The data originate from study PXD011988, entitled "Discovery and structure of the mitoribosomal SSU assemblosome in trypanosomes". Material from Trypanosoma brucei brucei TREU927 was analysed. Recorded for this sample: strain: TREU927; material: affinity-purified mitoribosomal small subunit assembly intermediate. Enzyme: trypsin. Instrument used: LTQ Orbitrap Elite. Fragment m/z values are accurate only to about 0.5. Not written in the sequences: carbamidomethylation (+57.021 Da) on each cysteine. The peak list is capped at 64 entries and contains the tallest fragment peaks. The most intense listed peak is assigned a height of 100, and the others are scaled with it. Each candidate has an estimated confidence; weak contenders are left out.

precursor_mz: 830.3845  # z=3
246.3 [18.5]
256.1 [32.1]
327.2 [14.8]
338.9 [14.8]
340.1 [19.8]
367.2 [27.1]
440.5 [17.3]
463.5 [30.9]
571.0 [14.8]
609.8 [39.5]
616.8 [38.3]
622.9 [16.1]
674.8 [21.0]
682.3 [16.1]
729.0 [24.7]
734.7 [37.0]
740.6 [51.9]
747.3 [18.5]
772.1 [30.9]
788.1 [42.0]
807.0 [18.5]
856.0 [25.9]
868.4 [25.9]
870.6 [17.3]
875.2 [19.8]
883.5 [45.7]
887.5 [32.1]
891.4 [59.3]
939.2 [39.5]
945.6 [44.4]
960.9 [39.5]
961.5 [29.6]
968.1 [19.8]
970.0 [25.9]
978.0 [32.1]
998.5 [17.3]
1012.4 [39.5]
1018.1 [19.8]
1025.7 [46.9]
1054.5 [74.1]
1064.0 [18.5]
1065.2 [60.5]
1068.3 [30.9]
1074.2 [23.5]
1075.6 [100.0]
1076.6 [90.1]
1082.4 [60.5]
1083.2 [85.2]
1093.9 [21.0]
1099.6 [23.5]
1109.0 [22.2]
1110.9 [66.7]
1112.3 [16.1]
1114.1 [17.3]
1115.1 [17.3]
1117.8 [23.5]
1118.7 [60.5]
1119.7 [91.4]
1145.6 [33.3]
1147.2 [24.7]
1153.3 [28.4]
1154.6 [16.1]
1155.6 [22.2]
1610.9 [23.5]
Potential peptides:
  LAAALEEGMEELMVHTMTAVSAY with a sodium ion in place of a proton (+21.982 Da) (unlocalised) (confidence 40%)
  another sequence or form (confidence 60%)
Measured neutral mass: 2488.132 Da
Matched peaks:
340.1	y3 +SAY
960.9	y17²⁺
1025.7	y18²⁺ +E
1082.4	y19²⁺ +L
1117.8	y20²⁺ +A
1153.3	y21²⁺ +A
256.1	b3 +LAA
327.2	b4 +A
440.5	b5 +L
1075.6	b20²⁺
1154.6	b22²⁺ +SA
1145.6	b22-H2O²⁺